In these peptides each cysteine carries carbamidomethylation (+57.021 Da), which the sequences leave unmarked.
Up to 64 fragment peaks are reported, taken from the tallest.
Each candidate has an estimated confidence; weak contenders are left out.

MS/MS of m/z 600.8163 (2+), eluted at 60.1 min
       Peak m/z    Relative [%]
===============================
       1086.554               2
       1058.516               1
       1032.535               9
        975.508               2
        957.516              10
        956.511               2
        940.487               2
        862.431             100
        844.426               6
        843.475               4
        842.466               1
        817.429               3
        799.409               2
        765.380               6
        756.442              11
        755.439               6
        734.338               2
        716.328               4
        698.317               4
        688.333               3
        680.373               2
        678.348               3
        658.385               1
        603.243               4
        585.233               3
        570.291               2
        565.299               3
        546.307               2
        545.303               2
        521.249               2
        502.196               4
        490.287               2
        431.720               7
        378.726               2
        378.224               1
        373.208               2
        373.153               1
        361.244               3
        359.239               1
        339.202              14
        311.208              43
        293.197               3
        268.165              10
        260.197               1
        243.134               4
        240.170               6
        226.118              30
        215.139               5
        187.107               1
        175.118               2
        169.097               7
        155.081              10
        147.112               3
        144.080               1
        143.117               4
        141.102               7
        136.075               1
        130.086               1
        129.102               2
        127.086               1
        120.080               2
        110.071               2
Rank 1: APGIPSGMETLK
Probability: 0.99
Molecular formula: C52H89N13O17S; Error: -3.3 ppm; Matched intensity: 74%; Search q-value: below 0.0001; Protein: Sulfotransferase 1A1 (SULT1A1, P50225); Location: 86-97; Observed mass: 1199.618 Da; Order not shown by the fragments: G7-M8
Identified fragments: y1 at 147.11, y2 at 260.20, y3 at 361.24, y4 at 490.29, y6 at 678.35, y7 at 765.38, y8 at 862.43, y8^2+ at 431.72, y9 at 975.51, y10 at 1032.54, y11^2+ at 565.30, b2 at 169.10, b3 at 226.12, b4 at 339.20, y1-H2O at 129.10, y1-NH3 at 130.09, y8-H2O at 844.43, a2 at 141.10, a4 at 311.21, int(PG-CO) at 127.09, int(PG) at 155.08, int(TL) at 215.14, int(PGI) at 268.17, int(PSGM) at 373.15, int(PSGME) at 502.20, int(PSGMET) at 603.24
Likely co-fragmented peptide: LENSPLGEALR [z=2] - y1 at 175.12, b2 at 243.13, y3 at 359.24, y5 at 545.30, y6 at 658.39, y7 at 755.44, y8 at 842.47, y9 at 956.51

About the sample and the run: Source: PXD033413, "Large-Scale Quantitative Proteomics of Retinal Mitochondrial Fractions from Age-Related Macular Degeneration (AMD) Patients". Material from Homo sapiens was analysed. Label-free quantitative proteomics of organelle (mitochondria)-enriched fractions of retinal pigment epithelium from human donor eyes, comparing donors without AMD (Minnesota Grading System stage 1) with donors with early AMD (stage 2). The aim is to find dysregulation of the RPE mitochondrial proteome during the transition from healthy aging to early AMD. Experimental condition: material: retinal pigment epithelium, organelle-enriched fraction; clinical group: early AMD (Minnesota Grading System stage 2). The protease here was trypsin. Analysis was carried out on Orbitrap Fusion Lumos.